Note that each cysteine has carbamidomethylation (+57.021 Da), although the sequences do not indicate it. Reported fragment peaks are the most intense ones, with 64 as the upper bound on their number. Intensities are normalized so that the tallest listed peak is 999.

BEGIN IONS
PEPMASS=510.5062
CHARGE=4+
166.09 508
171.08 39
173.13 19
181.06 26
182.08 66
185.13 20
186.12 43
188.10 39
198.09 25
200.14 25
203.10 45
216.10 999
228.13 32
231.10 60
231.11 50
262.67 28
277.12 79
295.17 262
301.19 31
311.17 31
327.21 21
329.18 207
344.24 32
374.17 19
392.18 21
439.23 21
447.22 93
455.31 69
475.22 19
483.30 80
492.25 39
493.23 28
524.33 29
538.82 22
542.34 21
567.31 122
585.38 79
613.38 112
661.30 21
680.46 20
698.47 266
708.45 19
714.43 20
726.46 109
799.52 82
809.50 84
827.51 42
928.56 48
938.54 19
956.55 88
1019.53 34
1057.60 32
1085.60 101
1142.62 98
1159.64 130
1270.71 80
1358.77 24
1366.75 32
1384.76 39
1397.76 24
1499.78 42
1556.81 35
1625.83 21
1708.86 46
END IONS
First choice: RIGKSALTEEGKNN(+0.98)GSTEF
Reliability: 95%
Other contenders: none close
Modified residues: deamidation on N14
Monoisotopic mass: 2037.9967 Da
Precursor mass error: -0.5 ppm
Matched intensity: 43%
Bonds covered: 14 of 18
From protein: Large ribosomal subunit protein uL3 (rpl-3, P50880)
Residues: 286-304
Protein's organism: Caenorhabditis elegans
Precursor neutral mass: 2037.996 Da
Residues the ladder does not order: R1-G3, S16-E18
Annotated peaks: 166.09: y1; 327.21: b3; 455.31: b4; 542.34: b5; 613.38: b6; 726.46: b7; 827.51: b8; 956.55: b9; 1085.60: b10; 1142.62: b11; 1270.71: b12; 1384.76: b13; 1499.78: b14; 1556.81: b15; 277.12: y2-H2O; 524.33: b5-H2O; 262.67: b5-H2O^2; 708.45: b7-H2O; 809.50: b8-H2O; 938.54: b9-H2O; 1366.75: b13-H2O; 1625.83: b16-H2O; 585.38: a6; 698.47: a7; 799.52: a8; 928.56: a9; 1057.60: a10

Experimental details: The sample is from Caenorhabditis elegans. Sample details: strain: syp-4::ha(ie29); gfp::cosa-1(meIs8); genotype: HA-tagged SYP-4, GFP-tagged COSA-1; material: meiotic nuclei from germline; time: young adult (48 hours after L1); medium: peptone-enriched nematode growth medium with E. coli OP50; treatment: bait: anti-HA antibody (SYP-4::HA); extract: anti-HA immunoprecipitation, in-gel digestion. Enzyme used for proteolysis: chymotrypsin.